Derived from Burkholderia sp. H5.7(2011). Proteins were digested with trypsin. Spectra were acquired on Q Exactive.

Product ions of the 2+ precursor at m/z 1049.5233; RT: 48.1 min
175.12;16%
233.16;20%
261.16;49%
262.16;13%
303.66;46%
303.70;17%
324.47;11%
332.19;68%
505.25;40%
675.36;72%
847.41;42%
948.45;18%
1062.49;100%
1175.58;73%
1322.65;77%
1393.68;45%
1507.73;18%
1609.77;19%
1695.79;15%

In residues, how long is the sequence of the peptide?
It contains 21 residues.

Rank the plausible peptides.
IFAASTNAFINTGDGLGMAAR
Probability correct: 99%

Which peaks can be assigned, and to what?
  1062.49 y11
  1322.65 y13
  1175.58 y12
  675.36 y7
  332.19 b3
  261.16 b2
  1393.68 y14
  847.41 y9
  505.25 y5
  233.16 a2
  948.45 y10
  1507.73 y15
  175.12 y1
  1695.79 y17

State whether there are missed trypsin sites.
No missed sites.

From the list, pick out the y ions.
y1, y5, y7, y9, y10, y11, y12, y13, y14, y15 and y17.

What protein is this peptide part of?
Succinate dehydrogenase flavoprotein subunit (DPR02_30330, A0AAQ0FAA4, Burkholderia cepacia), residues 213 to 233; number of other genes with the same peptide: 15.